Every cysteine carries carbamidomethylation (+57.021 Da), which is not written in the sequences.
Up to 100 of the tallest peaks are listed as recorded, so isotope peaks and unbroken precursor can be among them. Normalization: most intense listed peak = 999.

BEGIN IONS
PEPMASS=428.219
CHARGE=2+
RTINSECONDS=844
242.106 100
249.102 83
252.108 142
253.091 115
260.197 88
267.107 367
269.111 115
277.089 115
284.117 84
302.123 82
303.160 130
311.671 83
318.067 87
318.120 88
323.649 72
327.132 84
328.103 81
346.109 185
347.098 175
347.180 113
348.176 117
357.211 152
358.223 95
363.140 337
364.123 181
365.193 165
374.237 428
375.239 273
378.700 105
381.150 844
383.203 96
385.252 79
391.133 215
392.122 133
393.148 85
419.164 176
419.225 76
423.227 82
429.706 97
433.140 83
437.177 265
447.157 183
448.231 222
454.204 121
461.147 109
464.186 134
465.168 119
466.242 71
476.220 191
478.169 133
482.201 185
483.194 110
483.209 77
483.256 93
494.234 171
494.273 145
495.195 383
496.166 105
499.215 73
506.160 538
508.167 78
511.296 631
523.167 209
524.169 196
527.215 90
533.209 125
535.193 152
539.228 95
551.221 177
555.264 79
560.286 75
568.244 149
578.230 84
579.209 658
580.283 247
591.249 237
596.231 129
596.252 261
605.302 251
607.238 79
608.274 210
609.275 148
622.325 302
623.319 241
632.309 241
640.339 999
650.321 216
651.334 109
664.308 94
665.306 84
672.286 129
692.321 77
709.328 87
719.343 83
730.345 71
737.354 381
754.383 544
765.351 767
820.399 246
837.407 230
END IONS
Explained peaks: [(260.197, "y2 +IK"), (374.237, "y3 +N"), (511.296, "y4 +H"), (640.339, "y5 +E"), (754.383, "y6 +N"), (482.201, "b4"), (596.252, "b5 +N"), (709.328, "b6 +I"), (357.211, "y3-NH3"), (494.273, "y4-NH3"), (622.325, "y5-H2O"), (623.319, "y5-NH3"), (311.671, "y5-H2O²⁺"), (737.354, "y6-NH3"), (327.132, "b3-H2O"), (464.186, "b4-H2O"), (465.168, "b4-NH3"), (578.230, "b5-H2O"), (579.209, "b5-NH3"), (454.204, "a4"), (568.244, "a5"), (363.140, "internal NEH-H2O"), (365.193, "internal HNI"), (381.150, "internal NEH"), (494.234, "internal EHNI"), (495.195, "internal NEHN"), (483.209, "b4 13C")]
Ranked matches:
#1 TNEHNIK (almost certain)
Modifications: none | Bonds covered: 6 of 6 | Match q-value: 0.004 | Protein: TonB-dependent receptor (CCNA_02048, A0A0H3C9P0) | Taxon: Caulobacter vibrioides | Measured neutral mass: 854.423 Da | Termini: one end was not made by the enzyme | Stretches of unproven order: none

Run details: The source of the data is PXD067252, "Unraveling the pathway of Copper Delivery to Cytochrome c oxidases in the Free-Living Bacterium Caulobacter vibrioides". The sample was taken from Caulobacter vibrioides NA1000. Experimental condition: strain: NA1000; material: whole cells. Protease for the digest: trypsin. Mass spectrometer used: timsTOF Pro.